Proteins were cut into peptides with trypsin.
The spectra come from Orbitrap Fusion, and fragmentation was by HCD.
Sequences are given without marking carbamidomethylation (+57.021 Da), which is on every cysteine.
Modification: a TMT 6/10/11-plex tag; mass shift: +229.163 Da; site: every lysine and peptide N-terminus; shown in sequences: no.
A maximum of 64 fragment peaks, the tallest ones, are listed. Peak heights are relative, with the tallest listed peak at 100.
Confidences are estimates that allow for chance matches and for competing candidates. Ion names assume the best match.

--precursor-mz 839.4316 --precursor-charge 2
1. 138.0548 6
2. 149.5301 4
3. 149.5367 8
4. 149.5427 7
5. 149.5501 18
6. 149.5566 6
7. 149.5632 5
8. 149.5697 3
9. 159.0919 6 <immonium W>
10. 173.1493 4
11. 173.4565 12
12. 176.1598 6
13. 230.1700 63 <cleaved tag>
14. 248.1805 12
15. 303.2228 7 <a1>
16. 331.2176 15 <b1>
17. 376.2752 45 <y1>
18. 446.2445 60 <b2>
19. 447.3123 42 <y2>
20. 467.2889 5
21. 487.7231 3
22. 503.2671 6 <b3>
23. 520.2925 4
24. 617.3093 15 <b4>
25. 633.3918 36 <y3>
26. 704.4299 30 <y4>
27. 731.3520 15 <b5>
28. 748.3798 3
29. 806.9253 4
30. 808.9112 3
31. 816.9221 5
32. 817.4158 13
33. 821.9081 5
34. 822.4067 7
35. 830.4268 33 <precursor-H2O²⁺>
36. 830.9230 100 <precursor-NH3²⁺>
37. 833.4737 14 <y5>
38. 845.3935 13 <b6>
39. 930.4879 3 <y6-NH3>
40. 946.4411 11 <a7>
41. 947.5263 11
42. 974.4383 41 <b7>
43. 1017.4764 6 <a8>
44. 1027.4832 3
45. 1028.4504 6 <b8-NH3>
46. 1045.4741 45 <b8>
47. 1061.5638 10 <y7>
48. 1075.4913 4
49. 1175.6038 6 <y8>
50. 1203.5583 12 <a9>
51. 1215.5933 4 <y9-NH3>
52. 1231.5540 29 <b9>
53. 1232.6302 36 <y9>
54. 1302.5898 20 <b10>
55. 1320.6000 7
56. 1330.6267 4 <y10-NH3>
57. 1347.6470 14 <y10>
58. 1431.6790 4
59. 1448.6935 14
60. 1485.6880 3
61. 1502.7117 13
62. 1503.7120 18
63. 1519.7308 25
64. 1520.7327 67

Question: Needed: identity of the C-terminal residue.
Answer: K, lysine.

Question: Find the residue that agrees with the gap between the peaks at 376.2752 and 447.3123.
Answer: gap=71.0371; residue=alanine (A); residue mass=71.0371

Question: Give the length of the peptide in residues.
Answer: 11 residues.

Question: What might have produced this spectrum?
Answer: TDGNNNEAWAK - 0.99

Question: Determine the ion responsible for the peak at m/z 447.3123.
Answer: The peak at m/z 447.3123 comes from y2, that is, the last 2 residues (AK), charge 1+.

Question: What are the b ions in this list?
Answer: b1, b2, b3, b4, b5, b6, b7, b8, b9 and b10.

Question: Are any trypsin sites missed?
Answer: No.

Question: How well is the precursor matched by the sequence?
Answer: The error is -2.2 ppm, given a calculated m/z of 839.4335.